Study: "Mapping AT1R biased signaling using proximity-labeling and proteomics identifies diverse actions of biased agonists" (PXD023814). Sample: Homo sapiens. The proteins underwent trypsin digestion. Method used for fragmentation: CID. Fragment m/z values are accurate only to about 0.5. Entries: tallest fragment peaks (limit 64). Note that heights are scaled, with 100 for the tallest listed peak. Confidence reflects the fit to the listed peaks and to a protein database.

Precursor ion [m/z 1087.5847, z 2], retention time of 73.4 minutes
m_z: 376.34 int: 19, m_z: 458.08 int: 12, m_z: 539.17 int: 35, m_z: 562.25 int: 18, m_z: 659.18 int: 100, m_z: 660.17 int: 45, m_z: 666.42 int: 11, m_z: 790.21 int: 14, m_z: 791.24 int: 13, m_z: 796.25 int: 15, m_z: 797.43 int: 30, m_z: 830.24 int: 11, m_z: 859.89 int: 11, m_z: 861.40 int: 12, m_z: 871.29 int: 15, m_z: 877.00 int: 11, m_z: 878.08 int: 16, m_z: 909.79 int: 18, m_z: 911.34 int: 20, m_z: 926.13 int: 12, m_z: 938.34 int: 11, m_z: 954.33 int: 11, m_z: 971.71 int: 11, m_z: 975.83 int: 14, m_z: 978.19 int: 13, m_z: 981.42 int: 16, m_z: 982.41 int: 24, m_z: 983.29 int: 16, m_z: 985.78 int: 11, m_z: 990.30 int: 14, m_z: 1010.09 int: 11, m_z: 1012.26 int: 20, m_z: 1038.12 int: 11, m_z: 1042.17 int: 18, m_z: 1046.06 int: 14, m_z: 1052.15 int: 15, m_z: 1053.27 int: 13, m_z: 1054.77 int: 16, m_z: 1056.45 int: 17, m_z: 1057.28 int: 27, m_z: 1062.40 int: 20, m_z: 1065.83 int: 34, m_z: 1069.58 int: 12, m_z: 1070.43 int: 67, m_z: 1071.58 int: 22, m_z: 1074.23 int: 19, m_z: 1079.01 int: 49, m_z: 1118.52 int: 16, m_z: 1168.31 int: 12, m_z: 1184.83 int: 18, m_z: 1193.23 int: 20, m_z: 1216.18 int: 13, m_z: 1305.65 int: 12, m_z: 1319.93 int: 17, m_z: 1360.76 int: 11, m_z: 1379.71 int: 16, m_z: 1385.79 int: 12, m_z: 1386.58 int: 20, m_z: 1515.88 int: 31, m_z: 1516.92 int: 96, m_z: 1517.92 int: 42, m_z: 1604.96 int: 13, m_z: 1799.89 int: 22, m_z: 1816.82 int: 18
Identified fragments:
y(1) 376.34
y(2) 539.17
b(5) 659.18
b(5) iso1 660.17
b(6) 790.21
y(6) 909.79
y(7) 1056.45
p-H2O++ 1079.01
b(9) 1118.52
y(8) 1184.83
b(11)-H2O 1360.76
y(11) 1515.88
Plausible peptides:
- [TMT6plex]-EAGGN[Deamidated]MSIQFLGTVYK[TMT6plex] | 95%
Molecular formula: C92[13C]8H158N20[15N]2O29S; Error: +2.5 ppm; Explained intensity: 28%; Protein: Propionyl-CoA carboxylase alpha chain, mitochondrial (PCCA, P05165); Organism: Homo sapiens; Residues whose order the peaks leave open: E1-N5, S7-I8, L11-V14